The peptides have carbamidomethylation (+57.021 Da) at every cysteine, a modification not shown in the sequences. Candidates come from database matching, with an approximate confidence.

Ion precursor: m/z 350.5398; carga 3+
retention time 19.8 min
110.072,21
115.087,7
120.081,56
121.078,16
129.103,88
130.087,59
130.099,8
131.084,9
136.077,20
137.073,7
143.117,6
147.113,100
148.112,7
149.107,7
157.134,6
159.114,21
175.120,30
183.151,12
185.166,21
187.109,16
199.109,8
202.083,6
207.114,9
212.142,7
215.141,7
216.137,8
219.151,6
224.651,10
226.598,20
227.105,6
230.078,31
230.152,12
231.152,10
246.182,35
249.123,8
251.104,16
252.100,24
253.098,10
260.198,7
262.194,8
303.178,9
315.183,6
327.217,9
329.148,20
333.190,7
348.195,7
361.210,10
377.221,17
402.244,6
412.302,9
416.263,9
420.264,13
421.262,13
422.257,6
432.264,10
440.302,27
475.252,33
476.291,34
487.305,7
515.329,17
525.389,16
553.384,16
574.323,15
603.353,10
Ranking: {"KTFVVNDVK": 0.99}
Mods: none; Calculated mass: 1048.5917 Da; Precursor mass error: +5.6 ppm; Share of listed intensity explained: 45%; Backbone bonds with an ion: 7 of 8; Precursor neutral mass: 1048.598 Da
Peak labels: 120.081 -> immonium F, 129.103 -> y1-H2O, 130.087 -> y1-NH3, 147.113 -> y1, 212.142 -> b2-H2O, 230.152 -> b2, 246.182 -> y2, 329.148 -> internal-VND, 348.195 -> internal-TFV, 361.210 -> y3, 377.221 -> b3, 475.252 -> y4, 476.291 -> b4, 574.323 -> y5

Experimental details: Material from Arabidopsis thaliana was analysed. The study asks how state transitions affect thylakoid protein turnover in Arabidopsis. In vivo 15N labelling was used to measure turnover rates in wild type Col-0 and in stn7-1 and tap38-1 knockout mutants, which are locked in State I and State II respectively. Only two wild-type runs, at labelling time points T0 and T1, are present here. Conditions of this sample: strain: Col-0; genotype: wild type; treatment: 15N metabolic labelling. Enzyme used for proteolysis: trypsin. MS instrument: Orbitrap Exploris 240 | fragmentation: HCD.